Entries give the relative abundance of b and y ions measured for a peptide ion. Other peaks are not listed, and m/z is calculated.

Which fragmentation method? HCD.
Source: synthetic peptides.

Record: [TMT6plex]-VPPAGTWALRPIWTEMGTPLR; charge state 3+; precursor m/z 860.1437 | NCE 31
    329.2386 / 36 "b1"
    639.8796 / 4 "b10++"
    953.0328 / 4 "b15++"
    1077.0698 / 4 "y19++"
    1125.5962 / 100 "y20++"
    1300.6719 / 8 "y11"

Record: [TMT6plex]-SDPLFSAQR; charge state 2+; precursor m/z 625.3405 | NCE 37
    175.1190 / 22 "y1"
    303.1775 / 2 "y2"
    317.2022 / 7 "b1"
    374.2146 / 2 "y3"
    432.2292 / 66 "b2"
    461.2467 / 4 "y4"
    529.2819 / 7 "b3"
    608.3151 / 4 "y5"
    642.3660 / 21 "b4"
    721.3992 / 1 "y6"
    789.4344 / 10 "b5"
    818.4519 / 100 "y7"
    876.4664 / 8 "b6"
    933.4789 / 3 "y8"
    947.5035 / 5 "b7"

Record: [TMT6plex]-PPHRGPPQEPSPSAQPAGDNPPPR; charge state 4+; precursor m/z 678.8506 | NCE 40
    175.1190 / 10 "y1"
    233.6423 / 6 "y4++"
    272.1717 / 9 "y2"
    327.2230 / 4 "b1"
    369.2245 / 16 "y3"
    409.2262 / 5 "b9+++"
    441.5771 / 3 "b10+++"
    460.7329 / 10 "y9++"
    466.2773 / 71 "y4"
    484.7850 / 4 "b7++"
    548.8143 / 24 "b8++"
    561.3347 / 4 "b3"
    580.3202 / 47 "y5"
    613.3356 / 68 "b9++"
    661.8620 / 11 "b10++"
    695.3471 / 6 "y6"
    705.3780 / 53 "b11++"
    717.4357 / 5 "b4"
    752.3686 / 31 "y7"
    753.9044 / 4 "b12++"
    797.4204 / 27 "b13++"
    823.4057 / 21 "y8"
    832.9390 / 15 "b14++"
    896.9683 / 15 "b15++"
    920.4584 / 100 "y9"
    921.4424 / 40 "y18++"
    1225.6639 / 12 "b9"

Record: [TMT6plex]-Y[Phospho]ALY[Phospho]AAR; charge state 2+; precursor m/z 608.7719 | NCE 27
    175.1190 / 100 "y1"
    246.1561 / 22 "y2"
    317.1932 / 36 "y3"
    473.1999 / 23 "b1"
    544.2370 / 10 "b2"
    657.3210 / 20 "b3"
    673.3069 / 6 "y5"
    744.3440 / 14 "y6"
    900.3507 / 24 "b4"
    971.3878 / 19 "b5"
    1042.4249 / 32 "b6"

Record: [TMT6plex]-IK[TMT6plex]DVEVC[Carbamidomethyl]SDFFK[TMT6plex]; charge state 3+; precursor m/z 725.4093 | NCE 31
    343.2543 / 5 "b1"
    376.2757 / 59 "y1"
    408.2732 / 100 "b3++"
    457.8074 / 18 "b4++"
    516.7548 / 5 "y6++"
    522.3287 / 96 "b5++"
    523.3442 / 37 "y2"
    571.8629 / 56 "b6++"
    651.8782 / 47 "b7++"
    670.4125 / 55 "y3"
    695.3942 / 27 "b8++"
    752.9077 / 92 "b9++"
    785.4395 / 25 "y4"
    815.5391 / 7 "b3"
    826.4419 / 28 "b10++"
    872.4716 / 37 "y5"
    899.9761 / 11 "b11++"
    916.4869 / 17 "y11++"
    1032.5022 / 43 "y6"
    1043.6501 / 14 "b5"
    1131.5706 / 18 "y7"
    1142.7185 / 9 "b6"
    1260.6132 / 8 "y8"
    1359.6816 / 25 "y9"
    1504.8081 / 5 "b9"

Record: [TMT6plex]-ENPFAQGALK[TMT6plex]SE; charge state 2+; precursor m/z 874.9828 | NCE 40
    359.2128 / 89 "b1"
    473.2557 / 100 "b2"
    570.3085 / 26 "b3"
    592.3503 / 36 "y3"
    705.4344 / 23 "y4"
    717.3769 / 40 "b4"
    757.9402 / 7 "b10++"
    776.4716 / 13 "y5"
    788.4140 / 26 "b5"
    833.4930 / 38 "y6"
    916.4726 / 19 "b6"
    961.5516 / 14 "y7"
    973.4941 / 18 "b7"
    1032.5887 / 20 "y8"
    1044.5311 / 15 "b8"
    1157.6152 / 8 "b9"
    1179.6571 / 6 "y9"
    1276.7098 / 13 "y10"
    1390.7528 / 3 "y11"

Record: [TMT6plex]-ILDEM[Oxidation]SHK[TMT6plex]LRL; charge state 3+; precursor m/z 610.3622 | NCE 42
    132.1019 / 3 "y1"
    288.2030 / 11 "y2"
    343.2543 / 48 "b1"
    379.7761 / 2 "y4++"
    401.2871 / 10 "y3"
    448.3056 / 37 "y5++"
    456.3383 / 22 "b2"
    491.8216 / 21 "y6++"
    571.3653 / 100 "b3"
    629.8606 / 4 "y8++"
    687.3741 / 6 "y9++"
    700.4079 / 31 "b4"
    758.5450 / 5 "y4"
    895.6039 / 3 "y5"
    982.6359 / 5 "y6"

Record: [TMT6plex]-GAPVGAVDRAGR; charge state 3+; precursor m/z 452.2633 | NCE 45
    175.1190 / 22 "y1"
    230.1430 / 13 "y4++"
    232.1404 / 5 "y2"
    287.1917 / 17 "b1"
    303.1775 / 21 "y3"
    337.1906 / 1 "y6++"
    358.2288 / 100 "b2"
    401.2199 / 3 "y8++"
    450.7541 / 3 "y9++"
    455.2816 / 4 "b3"
    459.2786 / 5 "y4"
    499.2805 / 10 "y10++"
    534.7991 / 2 "y11++"
    554.3500 / 7 "b4"
    611.3714 / 19 "b5"
    682.4086 / 5 "b6"
    744.4111 / 5 "y7"
    801.4326 / 2 "y8"
    896.5039 / 1 "b8"
    997.5538 / 1 "y10"

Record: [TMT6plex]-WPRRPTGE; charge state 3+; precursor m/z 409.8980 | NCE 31
    148.0604 / 95 "y1"
    205.0819 / 73 "y2"
    306.1296 / 12 "y3"
    335.2053 / 27 "b3++"
    403.1823 / 43 "y4"
    406.7223 / 58 "y7++"
    413.2559 / 43 "b4++"
    416.2495 / 100 "b1"
    559.2834 / 27 "y5"

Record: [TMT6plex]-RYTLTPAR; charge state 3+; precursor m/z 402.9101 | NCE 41
    172.1080 / 8 "y3++"
    175.1190 / 100 "y1"
    193.6393 / 23 "b1++"
    246.1561 / 14 "y2"
    325.6948 / 13 "b3++"
    343.2088 / 60 "y3"
    382.2368 / 12 "b4++"
    386.2713 / 6 "b1"
    432.7607 / 14 "b5++"
    444.2565 / 23 "y4"
    557.3406 / 16 "y5"
    650.3823 / 7 "b3"
    658.3882 / 10 "y6"
    763.4664 / 5 "b4"
    821.4516 / 12 "y7"

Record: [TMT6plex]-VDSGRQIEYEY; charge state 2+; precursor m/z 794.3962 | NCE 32
    182.0812 / 9 "y1"
    311.1237 / 4 "y2"
    329.2386 / 20 "b1"
    372.7137 / 19 "b5++"
    436.7430 / 11 "b6++"
    444.2656 / 75 "b2"
    493.2850 / 6 "b7++"
    531.2976 / 8 "b3"
    557.8063 / 80 "b8++"
    588.3190 / 9 "b4"
    639.3380 / 28 "b9++"
    703.8593 / 100 "b10++"
    744.4202 / 13 "b5"
    872.4788 / 5 "b6"
    1057.4949 / 9 "y8"
    1114.6053 / 16 "b8"
    1144.5270 / 94 "y9"
    1259.5538 / 44 "y10"
    1277.6687 / 5 "b9"

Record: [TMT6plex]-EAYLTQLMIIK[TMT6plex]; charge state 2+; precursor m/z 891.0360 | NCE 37
    359.2128 / 59 "b1"
    376.2757 / 100 "y1"
    430.2499 / 64 "b2"
    489.3598 / 62 "y2"
    593.3132 / 88 "b3"
    602.4438 / 38 "y3"
    706.3973 / 61 "b4"
    733.4844 / 43 "y4"
    807.4450 / 34 "b5"
    846.5684 / 28 "y5"
    935.5035 / 64 "b6"
    974.6270 / 17 "y6"
    1048.5876 / 57 "b7"
    1075.6747 / 30 "y7"
    1179.6281 / 49 "b8"
    1188.7588 / 15 "y8"
    1292.7122 / 24 "b9"
    1351.8220 / 8 "y9"
    1405.7963 / 11 "b10"
    1422.8591 / 9 "y10"